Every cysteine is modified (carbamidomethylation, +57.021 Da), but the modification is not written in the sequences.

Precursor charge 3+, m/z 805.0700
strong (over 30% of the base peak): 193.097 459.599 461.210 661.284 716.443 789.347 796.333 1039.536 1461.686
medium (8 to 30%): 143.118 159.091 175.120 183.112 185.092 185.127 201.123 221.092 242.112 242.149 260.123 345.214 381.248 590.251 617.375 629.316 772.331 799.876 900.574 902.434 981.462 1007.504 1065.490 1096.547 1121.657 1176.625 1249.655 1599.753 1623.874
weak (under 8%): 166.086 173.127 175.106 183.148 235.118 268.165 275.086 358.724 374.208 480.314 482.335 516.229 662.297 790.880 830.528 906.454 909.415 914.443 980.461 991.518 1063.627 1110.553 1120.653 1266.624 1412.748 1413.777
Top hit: GYNPGLLVHPDLAYLQAEGGGDR picked at isotope +1 [probable]
Modifications: none; Molecular formula: C107H162N30O34; Calculated mass: 2411.1870 Da; Bond coverage: 11 of 22; Taxon: Homo sapiens; Precursor neutral mass: 2412.188 Da (M+1 peak); Stretches of unproven order: G1-Y2, P4-V8, P10-A13, G19-D22
Fragment matches: 1039.536 [y20 2+], 193.097 [a2], 1461.686 [y14], 661.284 [y7], 789.347 [y8], 461.210 [y5], 590.251 [y6], 617.375 [int(PGLLVH)], 221.092 [b2], 902.434 [y9], 1623.874 [b15], 799.876 [y15 2+], 175.120 [y1], 381.248 [int(PGLL)], 242.149 [int(LQ)], 1096.547 [y21 2+], 1065.490 [y10], 185.127 [int(LA)], 772.331 [y8-NH3], 790.880 [y15-H2O 2+], 235.118 [int(HP)], 268.165 [int(PGL)], 1110.553 [b22-H2O 2+], 480.314 [int(PGLLV)]

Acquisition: Organism(s): Homo sapiens. Sample conditions: strain: U2OS; material: whole cell lysate; method: SILAC (light vs heavy arginine), Q Exactive Top10 DDA. Proteins were proteolysed with trypsin. Fragmentation = HCD.